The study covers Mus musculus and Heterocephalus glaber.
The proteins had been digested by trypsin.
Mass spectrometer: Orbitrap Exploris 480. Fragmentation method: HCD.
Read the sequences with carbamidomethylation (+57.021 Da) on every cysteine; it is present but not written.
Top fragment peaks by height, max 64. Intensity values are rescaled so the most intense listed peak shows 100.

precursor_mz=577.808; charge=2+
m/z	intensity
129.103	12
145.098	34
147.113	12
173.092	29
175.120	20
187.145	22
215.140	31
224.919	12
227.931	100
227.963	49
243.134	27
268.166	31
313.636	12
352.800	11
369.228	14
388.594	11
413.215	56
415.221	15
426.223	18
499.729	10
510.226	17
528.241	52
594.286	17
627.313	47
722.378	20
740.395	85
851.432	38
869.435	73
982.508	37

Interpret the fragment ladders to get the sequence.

Precursor m/z 577.808, charge 2+, neutral mass 1153.601 Da.

y series, reading in from the C-terminus, initial value water plus a proton (19.018):
y1 147.113: +128.095 = K
y3 413.215: +266.102 = a gap that could be E + H
y4 528.241: +115.026 = perhaps D
y5 627.313: +99.072 = V
y6 740.395: +113.082 = L/I
y7 869.435: +129.040 = E
MH+ minus the last y ion: 285.17 = an unassigned stretch

The b ladder begins at 1.007 (a proton) and is read from the N-terminus:
b2 173.092: +172.085 = a gap that could be A + T
b4 415.221: +242.129 = a gap that could be E + L/I, or K + N

Across the two ladders, b 173.092 to the complement of y 869.435: 113.09 = L/I

Putting the steps together: <gap 172.085>LELV<gap 115.026><gap 266.102>K. This is not a full sequence. I and L are not distinguished.

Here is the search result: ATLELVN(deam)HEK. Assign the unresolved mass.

172.085: AT, 172.085 by calculation
115.026: N(deam), 115.027 by calculation
266.102: HE, 266.102 by calculation
The whole peptide comes to 1153.598 Da, against 1153.601 measured.

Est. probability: 0.99
Fragment annotation:
y6 740.40
y7 869.44
y3 413.22
y4 528.24
y5 627.31
y7-18 851.43
a2 145.10
b3-18 268.17
TL internal 215.14
b2 173.09
LE internal 243.13
TL-28 internal 187.15
y6-18 722.38
y7-18^2 426.22
y4-18 510.23
b4 415.22
y1-18 129.10
y1 147.11